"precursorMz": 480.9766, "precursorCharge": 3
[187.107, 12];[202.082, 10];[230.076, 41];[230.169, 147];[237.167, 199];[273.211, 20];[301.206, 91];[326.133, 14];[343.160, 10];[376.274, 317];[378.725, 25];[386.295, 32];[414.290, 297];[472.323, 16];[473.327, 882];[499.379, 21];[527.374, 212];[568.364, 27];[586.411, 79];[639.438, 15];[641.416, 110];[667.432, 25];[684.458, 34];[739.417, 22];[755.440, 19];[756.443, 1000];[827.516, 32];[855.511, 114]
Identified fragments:
376.27 → y1
473.33 → y2
237.17 → y2++
586.41 → y3
301.21 → b1
414.29 → b2
527.37 → b3
641.42 → b4
756.44 → b5
855.51 → b6
739.42 → b5-NH3
273.21 → a1
386.30 → a2
499.38 → a3
827.52 → a6
202.08 → ND-CO internal
230.08 → ND internal
343.16 → IND internal
230.17 → intact tag
Peptide call: [TMT6plex]-ALINDVLPK[TMT6plex], probability 0.99
Modifications: a TMT 6/10/11-plex tag on the N-terminus and a TMT 6/10/11-plex tag on K9 | Cleavages seen: 8 of 8 | Measured neutral mass: 1439.908 Da

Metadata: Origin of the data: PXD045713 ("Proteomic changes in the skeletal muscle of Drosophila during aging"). Species of origin: Drosophila melanogaster. The peptides come from proteins digested with trypsin. The mass spectrometer used was Orbitrap Fusion, with HCD as the fragmentation method.